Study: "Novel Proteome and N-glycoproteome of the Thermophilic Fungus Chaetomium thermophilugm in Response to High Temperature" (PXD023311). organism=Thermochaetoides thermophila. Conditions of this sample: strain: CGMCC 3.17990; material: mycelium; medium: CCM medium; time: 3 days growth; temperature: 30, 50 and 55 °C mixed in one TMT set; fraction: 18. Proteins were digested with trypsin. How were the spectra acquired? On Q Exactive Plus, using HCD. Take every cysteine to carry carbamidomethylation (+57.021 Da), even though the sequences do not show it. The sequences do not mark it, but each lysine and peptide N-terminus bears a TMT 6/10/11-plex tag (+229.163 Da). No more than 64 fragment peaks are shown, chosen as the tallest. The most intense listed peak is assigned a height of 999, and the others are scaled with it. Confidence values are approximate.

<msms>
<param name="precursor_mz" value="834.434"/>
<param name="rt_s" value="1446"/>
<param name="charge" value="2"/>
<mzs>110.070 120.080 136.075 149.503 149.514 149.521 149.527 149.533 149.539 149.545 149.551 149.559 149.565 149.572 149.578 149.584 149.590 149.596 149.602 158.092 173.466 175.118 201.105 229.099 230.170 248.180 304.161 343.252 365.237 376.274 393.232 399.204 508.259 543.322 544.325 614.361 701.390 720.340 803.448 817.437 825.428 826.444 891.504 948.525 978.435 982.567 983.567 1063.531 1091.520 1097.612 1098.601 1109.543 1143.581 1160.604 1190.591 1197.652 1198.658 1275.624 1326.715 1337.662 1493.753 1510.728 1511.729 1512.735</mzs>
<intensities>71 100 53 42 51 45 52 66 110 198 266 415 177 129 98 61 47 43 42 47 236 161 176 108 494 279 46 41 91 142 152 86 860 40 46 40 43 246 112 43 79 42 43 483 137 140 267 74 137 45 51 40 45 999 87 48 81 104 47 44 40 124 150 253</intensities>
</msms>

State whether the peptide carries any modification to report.
No modification to report.

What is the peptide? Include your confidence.
YDPDGSGGIVFVGR [confident, 99%]

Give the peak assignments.
175.118 y1
891.504 y9
948.525 y10
1160.604 y12
1275.624 y13
393.232 b1
508.259 b2
720.340 b4
978.435 b8
1091.520 b9
1190.591 b10
1337.662 b11
1493.753 b13
158.092 y1-NH3
1143.581 y12-NH3
365.237 a1
1063.531 a9
825.428 parent-H2O++
120.080 immonium F
136.075 immonium Y
230.170 cleaved tag

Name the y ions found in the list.
y1, y9, y10, y12 and y13.